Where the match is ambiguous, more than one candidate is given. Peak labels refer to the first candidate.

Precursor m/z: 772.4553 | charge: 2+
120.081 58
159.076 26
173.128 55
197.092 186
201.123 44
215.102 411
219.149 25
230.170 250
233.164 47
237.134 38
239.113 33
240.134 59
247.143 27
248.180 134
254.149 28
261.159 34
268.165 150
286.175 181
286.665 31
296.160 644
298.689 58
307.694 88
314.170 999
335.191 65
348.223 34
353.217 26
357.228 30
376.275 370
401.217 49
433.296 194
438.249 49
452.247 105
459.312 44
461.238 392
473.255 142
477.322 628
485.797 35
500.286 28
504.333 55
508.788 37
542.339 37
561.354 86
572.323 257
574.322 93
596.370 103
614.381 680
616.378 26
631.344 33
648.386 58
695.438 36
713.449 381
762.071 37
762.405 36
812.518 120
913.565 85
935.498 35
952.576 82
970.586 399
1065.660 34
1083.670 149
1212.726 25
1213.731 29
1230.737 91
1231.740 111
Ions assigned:
120.08 → Imm-F
159.08 → int(GT)
173.13 → int(TV-CO)
197.09 → b2-H2O
201.12 → int(TV)
215.10 → b2
219.15 → int(VF-CO)
230.17 → tag ion
233.16 → int(FL-CO)
237.13 → int(VH)
239.11 → int(HT)
247.14 → int(VF)
261.16 → int(FL)
286.18 → a3
296.16 → b3-H2O
314.17 → b3
376.28 → y1
459.31 → y2-H2O
461.24 → b4
477.32 → y2
485.80 → y7++
542.34 → y8++
574.32 → b5
596.37 → y3-H2O
614.38 → y3
631.34 → b6
695.44 → y4-H2O
713.45 → y4
812.52 → y5
913.57 → y6
952.58 → y7-H2O
970.59 → y7
1065.66 → y8-H2O
1083.67 → y8
1212.73 → y9-H2O
1213.73 → y9-H2O isotope
1230.74 → y9
1231.74 → y9 isotope
Candidate: [+42.0106]-ATVFLGTVVHTK[+229.1629]
Confidence in the match: 0.99
PTMs: acetylation on the N-terminus and a TMT 6/10/11-plex tag on K12
Error: -0.8 ppm
Matched intensity: 79%
Bond coverage: 10 of 11
Species: Drosophila melanogaster
Observed mass: 1542.896 Da
Order not fixed by the main ion series: A1-T2

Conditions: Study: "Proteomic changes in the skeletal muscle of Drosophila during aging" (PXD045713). Source organism: Drosophila melanogaster. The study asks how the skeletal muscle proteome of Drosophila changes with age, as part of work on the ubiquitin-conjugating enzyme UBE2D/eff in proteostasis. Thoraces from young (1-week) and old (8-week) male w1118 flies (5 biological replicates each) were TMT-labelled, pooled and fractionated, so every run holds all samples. The protease here was trypsin. Fragment spectra were generated by HCD and measured on Orbitrap Fusion.